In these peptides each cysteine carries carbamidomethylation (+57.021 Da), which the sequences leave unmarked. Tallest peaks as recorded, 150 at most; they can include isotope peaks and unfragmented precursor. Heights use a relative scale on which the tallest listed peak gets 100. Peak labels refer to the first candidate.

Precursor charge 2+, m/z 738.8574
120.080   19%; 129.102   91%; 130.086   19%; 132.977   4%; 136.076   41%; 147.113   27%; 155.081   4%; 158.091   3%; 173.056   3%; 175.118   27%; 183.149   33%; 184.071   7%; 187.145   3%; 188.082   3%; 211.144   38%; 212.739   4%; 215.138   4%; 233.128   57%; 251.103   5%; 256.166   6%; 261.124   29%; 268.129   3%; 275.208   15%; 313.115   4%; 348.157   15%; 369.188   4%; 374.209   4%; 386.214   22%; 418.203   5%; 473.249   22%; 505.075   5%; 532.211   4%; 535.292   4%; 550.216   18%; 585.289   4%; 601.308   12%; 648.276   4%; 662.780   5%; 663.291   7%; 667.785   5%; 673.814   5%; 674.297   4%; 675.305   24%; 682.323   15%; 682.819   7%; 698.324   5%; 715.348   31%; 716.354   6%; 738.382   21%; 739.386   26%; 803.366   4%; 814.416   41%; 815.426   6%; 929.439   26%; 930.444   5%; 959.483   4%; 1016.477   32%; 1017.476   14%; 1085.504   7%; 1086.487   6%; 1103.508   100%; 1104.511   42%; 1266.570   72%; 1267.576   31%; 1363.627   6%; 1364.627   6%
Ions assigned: Imm-Y at 136.076 | y1-NH3 at 158.091 | y1 at 175.118 | a2 at 183.149 | b2 at 211.144 | internal PY-CO at 233.128 | internal YS at 251.103 | internal PY at 261.124 | internal PYS at 348.157 | y3-NH3 at 369.188 | b3 at 374.209 | y3 at 386.214 | y4 at 473.249 | internal PYSSD at 550.216 | y5 at 601.308 | b6 at 663.291 | y12-NH3^2 at 673.814 | y12^2 at 682.323 | y12^2 iso1 at 682.819 | y6-NH3 at 698.324 | y6 at 715.348 | y6 iso1 at 716.354 | y7 at 814.416 | y7 iso1 at 815.426 | y8 at 929.439 | y8 iso1 at 930.444 | y9 at 1016.477 | y9 iso1 at 1017.476 | y10-H2O at 1085.504 | y10-NH3 at 1086.487 | y10 at 1103.508 | y10 iso1 at 1104.511 | y11 at 1266.570 | y11 iso1 at 1267.576 | y12 at 1363.627 | y12 iso1 at 1364.627
Match: LPYSSDVNQSPNR, probability 99%
Molecular formula: C62H97N19O23 | Calculated monoisotopic mass: 1475.7005 Da | Backbone bonds with an ion: 11 of 12 | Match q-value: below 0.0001 | Precursor neutral mass: 1475.700 Da | Stretches of unproven order: P11-N12

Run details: The origin of the sample is Arabidopsis thaliana. Sample conditions: material: seedlings; genotype: expressing LTi6b-GFP; treatment: control bait LTi6b-GFP; time: 10 days old; extract: GFP-Trap immunoprecipitation, on-bead trypsin digest. Cleavage enzyme: trypsin. Setup: Q Exactive, HCD.